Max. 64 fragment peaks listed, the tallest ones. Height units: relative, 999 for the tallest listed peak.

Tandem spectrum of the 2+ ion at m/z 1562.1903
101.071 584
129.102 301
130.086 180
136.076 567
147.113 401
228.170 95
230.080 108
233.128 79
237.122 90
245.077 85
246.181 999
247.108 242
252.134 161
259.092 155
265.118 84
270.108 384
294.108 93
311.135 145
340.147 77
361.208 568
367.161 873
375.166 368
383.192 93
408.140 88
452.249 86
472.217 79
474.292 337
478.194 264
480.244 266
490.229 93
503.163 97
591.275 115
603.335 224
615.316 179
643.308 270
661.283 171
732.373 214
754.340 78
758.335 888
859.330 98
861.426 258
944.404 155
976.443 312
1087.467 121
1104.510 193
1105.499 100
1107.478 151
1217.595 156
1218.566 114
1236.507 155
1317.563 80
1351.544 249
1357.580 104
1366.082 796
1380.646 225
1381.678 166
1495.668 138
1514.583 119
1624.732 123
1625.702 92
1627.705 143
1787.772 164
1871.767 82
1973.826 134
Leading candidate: YTQPPGDLYDWYEDYLQDEEEIDVK
How sure: 99%
Other possibilities: none
Mass error: +3.3 ppm
Intensity explained: 74%
Bond coverage: 18 of 24
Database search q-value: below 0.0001
Observed mass: 3122.366 Da
Peaks accounted for: 101.071: imm. Q | 129.102: y1-18 | 130.086: y1-17 | 136.076: imm. Y | 147.113: y1 | 228.170: y2-18 | 237.122: a2 | 245.077: ED internal | 246.181: y2 | 247.108: b2-18 | 252.134: PPG internal | 259.092: EE internal | 265.118: b2 | 270.108: PGD internal | 361.208: y3 | 367.161: PPGD internal | 375.166: b3-18 | 383.192: PGDL internal | 408.140: YED internal | 472.217: b4-18 | 474.292: y4 | 480.244: PPGDL internal | 490.229: b4 | 503.163: DEEE internal | 603.335: y5 | 643.308: PPGDLY internal | 661.283: PGDLYD internal | 732.373: y6 | 861.426: y7 | 976.443: y8 | 1087.467: y9-17 | 1104.510: y9 | 1217.595: y10 | 1317.563: y21(2+) | 1357.580: y22-17(2+) | 1366.082: y22(2+) | 1380.646: y11 | 1495.668: y12 | 1624.732: y13 | 1787.772: y14 | 1973.826: y15

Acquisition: Taxonomy: Drosophila melanogaster. Enzyme used for proteolysis: trypsin. Data were collected with HCD fragmentation on Q Exactive.